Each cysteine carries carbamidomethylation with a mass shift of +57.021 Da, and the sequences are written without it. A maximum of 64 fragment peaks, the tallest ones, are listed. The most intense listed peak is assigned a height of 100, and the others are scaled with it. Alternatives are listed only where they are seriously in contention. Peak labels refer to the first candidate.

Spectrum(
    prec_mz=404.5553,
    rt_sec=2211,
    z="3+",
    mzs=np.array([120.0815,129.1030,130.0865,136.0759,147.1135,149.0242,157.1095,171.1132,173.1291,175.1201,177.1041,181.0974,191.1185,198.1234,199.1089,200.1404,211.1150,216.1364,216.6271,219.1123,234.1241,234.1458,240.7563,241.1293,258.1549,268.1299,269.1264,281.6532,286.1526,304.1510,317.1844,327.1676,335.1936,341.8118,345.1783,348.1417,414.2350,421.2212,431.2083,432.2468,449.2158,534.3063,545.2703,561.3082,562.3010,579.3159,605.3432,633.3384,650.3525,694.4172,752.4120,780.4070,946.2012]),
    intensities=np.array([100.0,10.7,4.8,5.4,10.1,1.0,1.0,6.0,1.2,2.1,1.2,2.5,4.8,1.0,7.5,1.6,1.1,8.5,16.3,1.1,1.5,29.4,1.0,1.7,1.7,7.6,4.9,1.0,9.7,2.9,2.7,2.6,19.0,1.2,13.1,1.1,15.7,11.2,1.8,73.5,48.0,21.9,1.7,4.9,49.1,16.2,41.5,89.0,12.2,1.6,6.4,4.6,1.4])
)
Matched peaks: 147.1135 is y1+, 234.1458 is y2+, 335.1936 is y3+, 432.2468 is y4+, 216.6271 is y4++, 579.3159 is y5+, 650.3525 is y6+, 286.1526 is b2+, 449.2158 is b3+, 562.3010 is b4+, 281.6532 is b4++, 633.3384 is b5+, 780.4070 is b6+, 129.1030 is y1-H2O+, 130.0865 is y1-NH3+, 216.1364 is y2-H2O+, 317.1844 is y3-H2O+, 414.2350 is y4-H2O+, 561.3082 is y5-H2O+, 269.1264 is b2-NH3+, 431.2083 is b3-H2O+, 545.2703 is b4-NH3+, 258.1549 is a2+, 421.2212 is a3+, 534.3063 is a4+, 605.3432 is a5+, 752.4120 is a6+, 171.1132 is int PT-CO, 181.0974 is int PT-H2O, 191.1185 is int AF-CO, 199.1089 is int PT, 219.1123 is int AF, 120.0815 is immonium F, 136.0759 is immonium Y
Likeliest peptide: REYLAFPTSK
P(correct): 0.99
Error: +7.8 ppm
Explained intensity: 93%
Backbone bonds with an ion: 8 of 9
Protein: Sphingomyelin phosphodiesterase 3 (SMPD3, Q9NY59)
Position in protein: 579-588
Taxon: Homo sapiens
Precursor neutral mass: 1210.644 Da
Residues whose order the peaks leave open: R1-E2

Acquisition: Origin (species): Homo sapiens. The proteins underwent trypsin digestion. Dissociation method: HCD.